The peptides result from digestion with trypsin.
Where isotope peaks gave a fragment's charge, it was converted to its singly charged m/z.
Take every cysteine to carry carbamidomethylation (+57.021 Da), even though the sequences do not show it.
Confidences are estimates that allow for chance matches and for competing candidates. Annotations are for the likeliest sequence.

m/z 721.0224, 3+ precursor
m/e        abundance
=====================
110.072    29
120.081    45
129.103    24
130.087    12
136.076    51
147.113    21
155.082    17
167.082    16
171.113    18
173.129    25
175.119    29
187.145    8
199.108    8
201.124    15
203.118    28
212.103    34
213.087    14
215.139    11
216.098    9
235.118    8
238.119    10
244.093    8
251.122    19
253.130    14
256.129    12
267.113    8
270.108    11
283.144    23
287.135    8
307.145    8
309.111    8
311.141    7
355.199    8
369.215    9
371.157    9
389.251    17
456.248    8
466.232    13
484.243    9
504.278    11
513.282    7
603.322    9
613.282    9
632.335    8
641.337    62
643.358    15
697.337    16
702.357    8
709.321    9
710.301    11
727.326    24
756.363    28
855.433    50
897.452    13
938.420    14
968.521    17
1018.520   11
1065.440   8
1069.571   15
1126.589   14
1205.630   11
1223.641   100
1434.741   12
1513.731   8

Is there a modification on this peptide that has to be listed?
No.

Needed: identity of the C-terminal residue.
Arginine, symbol R.

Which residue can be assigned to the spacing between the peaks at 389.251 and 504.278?
Taking the difference yields 115.027, in agreement with aspartate (D), residue mass 115.027.

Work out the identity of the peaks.
175.119: y1
389.251: y3
504.278: y4
641.337: y5
756.363: y6
855.433: y7
968.521: y8
1069.571: y9
1126.589: y10
1223.641: y11
1434.741: y13
199.108: b2
371.157: b4
484.243: b5
613.282: b6
727.326: b7
938.420: b9
1205.630: y11-H2O
603.322: y11-H2O++
466.232: b5-H2O
709.321: b7-H2O
710.301: b7-NH3
171.113: a2
456.248: a5
155.082: int(PG)
187.145: int(TI-CO)
212.103: int(NP)
213.087: int(PD)
215.139: int(TI)
216.098: int(EN-CO)
238.119: int(PGT-H2O)
244.093: int(EN)
256.129: int(PGT)
270.108: int(PDG)
369.215: int(PGTI)
110.072: imm(H)

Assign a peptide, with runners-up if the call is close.
1. TPDGLENPNPGTIVDHDITR | 98%

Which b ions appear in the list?
b2, b4, b5, b6, b7 and b9.

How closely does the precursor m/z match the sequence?
The mass error is +0.3 ppm, as the calculated m/z is 721.0222.

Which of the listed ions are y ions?
y1, y3, y4, y5, y6, y7, y8, y9, y10, y11 and y13.

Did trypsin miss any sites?
No.